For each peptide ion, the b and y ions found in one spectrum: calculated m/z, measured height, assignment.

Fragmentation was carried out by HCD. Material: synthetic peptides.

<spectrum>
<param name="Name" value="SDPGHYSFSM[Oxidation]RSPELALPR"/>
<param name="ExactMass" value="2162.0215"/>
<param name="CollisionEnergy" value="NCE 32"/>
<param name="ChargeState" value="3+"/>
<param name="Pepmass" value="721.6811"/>
<moz>175.119 203.066 272.172 357.140 456.293 494.199 569.377 636.840 657.263 710.374 753.890 795.472 835.422 882.504 903.951 932.462 980.989</moz>
<intensity>0.140 0.160 0.045 0.028 0.030 0.181 0.145 0.086 0.055 0.176 0.905 0.219 1.000 0.113 0.189 0.320 0.158</intensity>
<annotation>"y1" "b2" "y2" "b4" "y4" "b5" "y5" "y11(2+)" "b6" "y12(2+)" "y13(2+)" "y7" "y14(2+)" "y8" "y15(2+)" "y16(2+)" "y17(2+)"</annotation>
</spectrum>

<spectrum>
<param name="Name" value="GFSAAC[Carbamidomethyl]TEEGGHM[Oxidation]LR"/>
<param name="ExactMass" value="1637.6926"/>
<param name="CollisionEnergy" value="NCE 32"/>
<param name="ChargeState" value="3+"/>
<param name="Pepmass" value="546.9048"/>
<moz>175.119 205.097 288.203 292.129 343.674 363.166 408.195 435.238 472.716 523.240 572.297 603.255 629.319 638.774 674.293 686.340 717.809 815.383 944.425 1045.473 1205.504</moz>
<intensity>0.218 0.596 0.122 0.286 0.066 0.050 0.072 0.131 0.074 0.464 0.161 1.000 0.244 0.862 0.363 0.707 0.572 0.451 0.338 0.415 0.067</intensity>
<annotation>"y1" "b2" "y2" "b3" "y6(2+)" "b4" "y7(2+)" "y3" "y8(2+)" "y9(2+)" "y4" "y10(2+)" "y5" "y11(2+)" "y12(2+)" "y6" "y13(2+)" "y7" "y8" "y9" "y10"</annotation>
</spectrum>

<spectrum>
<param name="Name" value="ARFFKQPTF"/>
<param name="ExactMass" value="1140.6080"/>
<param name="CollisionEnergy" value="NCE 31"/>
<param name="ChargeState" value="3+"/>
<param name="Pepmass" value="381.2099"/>
<moz>166.086 228.146 375.214 389.722 522.282 650.377 778.436</moz>
<intensity>1.000 0.254 0.306 0.242 0.281 0.501 0.095</intensity>
<annotation>"y1" "b2" "b3" "b6(2+)" "b4" "b5" "b6"</annotation>
</spectrum>

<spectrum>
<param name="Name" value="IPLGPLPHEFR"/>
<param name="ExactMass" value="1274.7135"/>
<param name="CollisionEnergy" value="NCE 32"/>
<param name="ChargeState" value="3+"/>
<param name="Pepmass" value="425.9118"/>
<moz>175.119 211.144 294.648 322.187 343.174 381.250 399.716 448.243 451.230 476.754 478.302 533.296 581.822 588.289 591.386 685.342 798.426 895.478 952.500 1065.584</moz>
<intensity>0.049 0.185 0.103 0.086 0.511 0.034 0.024 0.111 0.135 0.416 0.078 0.173 0.033 0.162 0.004 1.000 0.090 0.080 0.207 0.044</intensity>
<annotation>"y1" "b2" "y4(2+)" "y2" "y5(2+)" "b4" "y6(2+)" "y7(2+)" "y3" "y8(2+)" "b5" "y9(2+)" "y10(2+)" "y4" "b6" "y5" "y6" "y7" "y8" "y9"</annotation>
</spectrum>

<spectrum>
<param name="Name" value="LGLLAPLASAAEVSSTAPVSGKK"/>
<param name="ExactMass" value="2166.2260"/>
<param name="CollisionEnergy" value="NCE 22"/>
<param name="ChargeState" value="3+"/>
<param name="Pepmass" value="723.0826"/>
<moz>147.113 171.113 284.197 332.229 397.281 419.261 468.318 481.269 530.803 565.371 615.382 630.843 678.455 686.420 709.878 745.396 749.492 787.467 801.938 850.465 874.499 885.983 942.525 961.531 999.068 1027.578 1060.600 1107.641 1189.642</moz>
<intensity>0.008 0.046 0.290 0.003 0.122 0.006 0.281 0.006 0.004 0.006 0.021 0.003 0.004 0.009 0.028 0.027 0.005 0.008 0.017 1.000 0.009 0.458 0.226 0.021 0.020 0.067 0.006 0.005 0.007</intensity>
<annotation>"y1" "b2" "b3" "y3" "b4" "y4" "b5" "y10(2+)" "y11(2+)" "b6" "y6" "y13(2+)" "b7" "y7" "y15(2+)" "y16(2+)" "b8" "y8" "y17(2+)" "y18(2+)" "y9" "y19(2+)" "y20(2+)" "y10" "y21(2+)" "y22(2+)" "y11" "b12" "y12"</annotation>
</spectrum>

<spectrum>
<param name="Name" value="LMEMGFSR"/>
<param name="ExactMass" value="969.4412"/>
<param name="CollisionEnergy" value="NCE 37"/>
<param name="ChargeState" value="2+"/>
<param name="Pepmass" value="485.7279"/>
<moz>175.119 245.132 262.151 374.174 409.219 466.241 597.281 709.305 726.324 857.364</moz>
<intensity>0.180 0.273 0.081 0.067 0.053 0.377 0.608 0.072 1.000 0.359</intensity>
<annotation>"y1" "b2" "y2" "b3" "y3" "y4" "y5" "b6" "y6" "y7"</annotation>
</spectrum>

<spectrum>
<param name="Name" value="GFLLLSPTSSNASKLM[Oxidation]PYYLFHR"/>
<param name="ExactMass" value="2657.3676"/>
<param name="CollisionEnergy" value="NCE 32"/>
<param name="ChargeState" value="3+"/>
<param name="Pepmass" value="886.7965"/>
<moz>175.119 205.097 312.178 318.181 431.265 459.246 498.259 544.349 572.330 631.381 735.394 735.882 771.400 828.422 871.938 898.457 915.454 965.978 995.510 1014.504 1058.020 1114.562 1142.545 1171.104 1255.629 1383.724 1470.756 1541.793</moz>
<intensity>0.122 0.291 0.064 1.000 0.337 0.079 0.036 0.074 0.075 0.051 0.065 0.018 0.031 0.022 0.038 0.025 0.083 0.068 0.501 0.597 0.552 0.317 0.132 0.080 0.101 0.030 0.049 0.034</intensity>
<annotation>"y1" "b2" "y2" "b3" "b4" "y3" "y7(2+)" "b5" "y4" "b6" "y5" "y11(2+)" "y12(2+)" "y13(2+)" "y14(2+)" "y6" "y15(2+)" "y16(2+)" "y7" "y17(2+)" "y18(2+)" "y19(2+)" "y8" "y20(2+)" "y9" "y10" "y11" "y12"</annotation>
</spectrum>

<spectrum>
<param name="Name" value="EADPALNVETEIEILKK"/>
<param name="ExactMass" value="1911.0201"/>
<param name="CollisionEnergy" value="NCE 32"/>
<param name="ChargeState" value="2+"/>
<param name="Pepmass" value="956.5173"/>
<moz>147.113 201.087 275.208 316.114 388.292 413.167 484.204 501.376 597.288 601.356 630.419 711.331 714.919 743.503 750.438 798.964 810.399 856.477 872.545 883.465 973.593 1102.635 1201.704 1315.747 1428.831 1499.868 1596.921</moz>
<intensity>0.135 0.028 0.273 0.167 0.278 0.062 0.310 0.248 0.335 0.028 0.168 0.149 0.124 0.130 0.044 0.819 0.137 0.073 0.166 0.033 0.346 0.737 0.504 1.000 0.339 0.148 0.172</intensity>
<annotation>"y1" "b2" "y2" "b3" "y3" "b4" "b5" "y4" "b6" "y10(2+)" "y5" "b7" "y12(2+)" "y6" "y13(2+)" "y14(2+)" "b8" "y15(2+)" "y7" "b16(2+)" "y8" "y9" "y10" "y11" "y12" "y13" "y14"</annotation>
</spectrum>

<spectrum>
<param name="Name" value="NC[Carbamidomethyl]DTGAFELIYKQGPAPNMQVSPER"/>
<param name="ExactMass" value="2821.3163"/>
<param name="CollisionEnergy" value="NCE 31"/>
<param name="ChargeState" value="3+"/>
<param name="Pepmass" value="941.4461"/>
<moz>175.119 275.081 390.108 401.214 488.246 529.258 587.315 715.373 769.891 846.414 851.422 907.965 960.457 964.507 1029.028 1057.510 1128.547 1166.591 1217.115 1225.599 1274.629 1282.621 1410.679 1538.774 1701.838</moz>
<intensity>0.313 0.561 0.204 0.194 0.301 0.101 0.146 0.159 0.326 0.195 0.369 0.192 0.139 0.148 0.090 0.726 0.123 0.145 0.102 0.592 0.187 1.000 0.377 0.228 0.166</intensity>
<annotation>"y1" "b2" "b3" "y3" "y4" "y9(2+)" "y5" "y6" "y14(2+)" "y7" "y15(2+)" "y16(2+)" "y8" "y17(2+)" "y18(2+)" "y9" "y10" "y21(2+)" "y22(2+)" "y11" "y23(2+)" "y12" "y13" "y14" "y15"</annotation>
</spectrum>

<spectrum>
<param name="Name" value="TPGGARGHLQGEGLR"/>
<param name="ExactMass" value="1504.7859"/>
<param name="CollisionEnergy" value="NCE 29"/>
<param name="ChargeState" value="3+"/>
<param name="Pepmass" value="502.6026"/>
<moz>175.119 199.108 256.129 345.224 367.688 384.188 386.719 424.230 474.267 488.260 531.289 597.310 609.802 625.839 654.350 659.347 702.876 734.369 772.431 847.453</moz>
<intensity>0.054 0.112 0.028 0.040 0.081 0.015 0.068 0.076 0.020 0.333 0.227 0.028 0.052 0.094 1.000 0.156 0.219 0.061 0.035 0.020</intensity>
<annotation>"y1" "b2" "b3" "y3" "b8(2+)" "b5" "y7(2+)" "b9(2+)" "y4" "b10(2+)" "y5" "b7" "b13(2+)" "y12(2+)" "y13(2+)" "y6" "y14(2+)" "b8" "y7" "b9"</annotation>
</spectrum>

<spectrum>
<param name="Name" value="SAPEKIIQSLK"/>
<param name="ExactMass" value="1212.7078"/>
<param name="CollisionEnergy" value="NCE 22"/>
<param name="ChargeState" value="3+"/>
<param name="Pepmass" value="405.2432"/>
<moz>147.113 159.076 260.197 294.689 313.679 347.229 351.231 370.221 415.279 475.287 479.800 528.327 563.845 588.372 626.351 701.456 829.551 958.593</moz>
<intensity>0.017 0.151 0.005 0.002 0.001 0.015 0.001 0.001 0.018 0.019 0.026 1.000 0.015 0.024 0.005 0.026 0.034 0.010</intensity>
<annotation>"y1" "b2" "y2" "y5(2+)" "b6(2+)" "y3" "y6(2+)" "b7(2+)" "y7(2+)" "y4" "y8(2+)" "y9(2+)" "y10(2+)" "y5" "b6" "y6" "y7" "y8"</annotation>
</spectrum>